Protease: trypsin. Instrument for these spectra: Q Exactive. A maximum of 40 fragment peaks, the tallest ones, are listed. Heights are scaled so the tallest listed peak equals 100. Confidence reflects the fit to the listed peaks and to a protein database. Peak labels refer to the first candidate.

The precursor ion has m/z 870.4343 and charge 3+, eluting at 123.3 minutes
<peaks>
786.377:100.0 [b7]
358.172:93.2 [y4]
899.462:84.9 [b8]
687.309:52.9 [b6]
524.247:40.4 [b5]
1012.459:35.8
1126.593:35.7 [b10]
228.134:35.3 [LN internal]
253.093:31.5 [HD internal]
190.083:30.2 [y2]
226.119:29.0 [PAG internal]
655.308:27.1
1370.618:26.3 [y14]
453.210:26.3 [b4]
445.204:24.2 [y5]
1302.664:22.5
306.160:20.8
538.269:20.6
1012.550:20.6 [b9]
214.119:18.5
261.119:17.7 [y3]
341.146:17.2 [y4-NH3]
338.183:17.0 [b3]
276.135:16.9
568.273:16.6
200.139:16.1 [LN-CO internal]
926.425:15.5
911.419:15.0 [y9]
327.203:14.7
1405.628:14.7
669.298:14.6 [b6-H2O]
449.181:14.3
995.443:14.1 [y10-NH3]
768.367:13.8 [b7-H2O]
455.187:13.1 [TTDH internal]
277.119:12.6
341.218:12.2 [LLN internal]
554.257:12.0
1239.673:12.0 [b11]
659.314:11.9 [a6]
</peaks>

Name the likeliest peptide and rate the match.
{"SIHDAYVLLNLGDSVTTDHISPAGN": 0.99}

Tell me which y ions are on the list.
y2, y3, y4, y5, y9 and y14.

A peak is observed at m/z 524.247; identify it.
m/z 524.247 = b5; the first 5 residues (SIHDA), charge 1+.